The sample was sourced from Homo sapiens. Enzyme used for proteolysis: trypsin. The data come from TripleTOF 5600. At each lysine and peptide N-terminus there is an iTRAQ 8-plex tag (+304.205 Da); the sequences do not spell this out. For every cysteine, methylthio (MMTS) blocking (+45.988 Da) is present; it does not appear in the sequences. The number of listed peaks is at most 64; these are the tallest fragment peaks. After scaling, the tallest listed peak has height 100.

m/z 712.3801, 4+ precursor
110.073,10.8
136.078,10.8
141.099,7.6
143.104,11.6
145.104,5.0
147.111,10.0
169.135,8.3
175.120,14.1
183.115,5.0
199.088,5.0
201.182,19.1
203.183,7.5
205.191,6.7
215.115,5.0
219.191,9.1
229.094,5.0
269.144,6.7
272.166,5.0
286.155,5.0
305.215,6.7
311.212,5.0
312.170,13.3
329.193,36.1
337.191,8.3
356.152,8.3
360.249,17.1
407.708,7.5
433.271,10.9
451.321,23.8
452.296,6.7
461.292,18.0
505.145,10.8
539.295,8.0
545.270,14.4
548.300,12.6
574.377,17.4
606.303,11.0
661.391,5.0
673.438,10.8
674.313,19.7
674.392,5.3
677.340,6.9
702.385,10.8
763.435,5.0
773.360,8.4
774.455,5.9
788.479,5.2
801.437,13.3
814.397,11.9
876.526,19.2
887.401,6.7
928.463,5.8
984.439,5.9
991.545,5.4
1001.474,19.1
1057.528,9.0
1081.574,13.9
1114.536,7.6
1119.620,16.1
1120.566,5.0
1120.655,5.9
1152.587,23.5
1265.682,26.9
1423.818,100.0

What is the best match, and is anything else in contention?
* EGDAHPLGALPVGTLINNVESEPGR [firm]

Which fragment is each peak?
110.073 = H immonium, 175.120 = y1, 215.115 = y2-NH3, 305.215 = cleaved tag, 312.170 = y3-NH3, 329.193 = y3, 407.708 = b5++, 545.270 = y5, 606.303 = b3, 674.313 = y6, 677.340 = b4, 801.437 = b14-H2O++, 814.397 = b5, 984.439 = y9-NH3, 1001.474 = y9, 1081.574 = b8, 1114.536 = y10, 1152.587 = b9, 1265.682 = b10